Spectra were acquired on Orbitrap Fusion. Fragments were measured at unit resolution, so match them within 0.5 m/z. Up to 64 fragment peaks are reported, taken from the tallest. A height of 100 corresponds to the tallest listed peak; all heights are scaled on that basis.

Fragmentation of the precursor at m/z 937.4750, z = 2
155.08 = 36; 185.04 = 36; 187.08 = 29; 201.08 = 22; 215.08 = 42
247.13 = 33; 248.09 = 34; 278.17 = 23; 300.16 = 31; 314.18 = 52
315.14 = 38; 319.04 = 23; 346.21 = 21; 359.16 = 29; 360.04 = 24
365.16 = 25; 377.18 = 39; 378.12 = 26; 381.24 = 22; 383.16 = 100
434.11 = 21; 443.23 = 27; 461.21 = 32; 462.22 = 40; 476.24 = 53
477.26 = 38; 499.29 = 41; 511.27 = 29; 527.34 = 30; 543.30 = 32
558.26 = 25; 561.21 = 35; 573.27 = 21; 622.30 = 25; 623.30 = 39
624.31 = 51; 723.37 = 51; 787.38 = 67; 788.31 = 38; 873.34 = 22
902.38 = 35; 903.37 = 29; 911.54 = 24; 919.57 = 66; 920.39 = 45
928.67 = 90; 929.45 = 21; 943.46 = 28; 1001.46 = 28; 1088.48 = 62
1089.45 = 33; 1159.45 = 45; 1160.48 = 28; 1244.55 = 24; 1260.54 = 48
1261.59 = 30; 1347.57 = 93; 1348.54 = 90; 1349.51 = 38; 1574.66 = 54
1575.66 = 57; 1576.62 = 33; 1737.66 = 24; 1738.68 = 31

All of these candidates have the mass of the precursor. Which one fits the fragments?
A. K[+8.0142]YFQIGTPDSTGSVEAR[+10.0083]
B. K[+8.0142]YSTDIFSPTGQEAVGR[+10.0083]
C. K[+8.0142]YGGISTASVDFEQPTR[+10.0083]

(C)
The b and y ion matches total 8 for A, 5 for B and 15 for C.

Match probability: 0.99
Explained peaks:
m/z 383.16: y3
m/z 1347.57: y12
m/z 1348.54: y12+i
m/z 928.67: precursor-H2O^2
m/z 787.38: y6
m/z 1088.48: y9
m/z 1575.66: y15+i
m/z 1574.66: y15
m/z 1260.54: y11
m/z 1159.45: y10
m/z 499.29: a5
m/z 788.31: y6+i
m/z 185.04: y1
m/z 902.38: y7
m/z 1089.45: y9+i
m/z 1738.68: y16+i
m/z 300.16: b2
m/z 527.34: b5
m/z 1261.59: y11+i
m/z 511.27: y4
m/z 1160.48: y10+i
m/z 1001.46: y8
m/z 622.30: y5-H2O
m/z 365.16: y3-H2O
m/z 1737.66: y16
m/z 873.34: b9